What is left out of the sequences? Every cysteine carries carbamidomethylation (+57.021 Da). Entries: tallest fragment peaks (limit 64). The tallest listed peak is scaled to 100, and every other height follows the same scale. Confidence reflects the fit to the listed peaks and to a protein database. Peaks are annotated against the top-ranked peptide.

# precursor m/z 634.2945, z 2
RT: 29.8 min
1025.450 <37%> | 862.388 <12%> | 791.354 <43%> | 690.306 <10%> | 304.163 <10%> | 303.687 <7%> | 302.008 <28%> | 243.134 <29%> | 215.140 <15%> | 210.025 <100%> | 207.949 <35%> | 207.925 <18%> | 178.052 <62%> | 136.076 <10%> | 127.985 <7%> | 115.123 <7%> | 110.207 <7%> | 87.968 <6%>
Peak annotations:
- 304.163: y2 +ER
- 690.306: y6
- 791.354: y7 +T
- 862.388: y8 +A
- 1025.450: y9 +Y
- 243.134: b2 +LE
- 215.140: a2
- 136.076: immonium Y
Proposed sequence: LEYATAEADER [99%]
Mods: none
Calculated monoisotopic mass: 1266.5728 Da
Explained intensity: 37%
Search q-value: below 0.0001
From protein: DNA 3'-5' helicase (RAM_43870, A0A9R0P6W7)
Location: 376-386
Organism: Amycolatopsis mediterranei
Neutral mass: 1266.574 Da

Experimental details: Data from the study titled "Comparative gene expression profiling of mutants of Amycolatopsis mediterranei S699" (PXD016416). Biological source: Amycolatopsis mediterranei S699. Experimental condition: material: cells. Digestion of the proteins employed trypsin. The spectra were recorded on Q Exactive.